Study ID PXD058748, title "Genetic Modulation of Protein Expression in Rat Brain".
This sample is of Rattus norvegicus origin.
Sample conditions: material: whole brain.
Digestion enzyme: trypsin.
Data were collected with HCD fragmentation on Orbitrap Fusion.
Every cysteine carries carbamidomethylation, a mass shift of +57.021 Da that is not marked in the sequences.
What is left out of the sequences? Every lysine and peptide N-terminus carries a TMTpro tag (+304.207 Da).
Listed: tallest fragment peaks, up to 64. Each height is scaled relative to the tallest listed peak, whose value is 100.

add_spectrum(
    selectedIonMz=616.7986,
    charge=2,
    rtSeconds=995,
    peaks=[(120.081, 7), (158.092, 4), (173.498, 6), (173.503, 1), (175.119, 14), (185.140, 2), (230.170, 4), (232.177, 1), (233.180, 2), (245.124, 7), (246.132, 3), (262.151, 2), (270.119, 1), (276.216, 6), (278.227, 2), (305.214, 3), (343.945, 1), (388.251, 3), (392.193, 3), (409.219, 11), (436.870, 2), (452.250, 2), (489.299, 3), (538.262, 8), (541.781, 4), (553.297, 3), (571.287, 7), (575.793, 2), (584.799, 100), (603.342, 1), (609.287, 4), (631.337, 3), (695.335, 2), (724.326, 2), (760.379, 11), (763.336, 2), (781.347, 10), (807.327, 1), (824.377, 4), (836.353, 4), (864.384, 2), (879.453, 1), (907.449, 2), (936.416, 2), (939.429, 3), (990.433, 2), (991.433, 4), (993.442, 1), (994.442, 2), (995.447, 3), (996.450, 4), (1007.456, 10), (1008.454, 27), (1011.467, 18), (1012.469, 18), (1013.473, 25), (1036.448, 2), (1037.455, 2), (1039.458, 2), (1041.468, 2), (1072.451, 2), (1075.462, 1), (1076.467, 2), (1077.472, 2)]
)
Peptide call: M[Oxidation]GGEEFSR (99%)
Modified residues: oxidation on M1
Formula: C45[13C]7H82N12[15N]2O18S
Explained intensity: 49%
Bond coverage: 6 of 7
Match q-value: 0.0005
Taxon: Rattus norvegicus
Precursor neutral mass: 1231.583 Da
Order taken from the database: G3-E4
Marked peaks: p-CH4SO++ 584.799; y1 175.119; b5-CH4SO 760.379; y3 409.219; y7 781.347; y4 538.262; y2-NH3 245.124; imm(F) 120.081; y1-NH3 158.092; b5 824.377; y3-NH3 392.193; tag ion 305.214; b4-CH4SO 631.337; b6-CH4SO 907.449; b1 452.250; b4 695.335; y7-H2O 763.336; y6 724.326; y2 262.151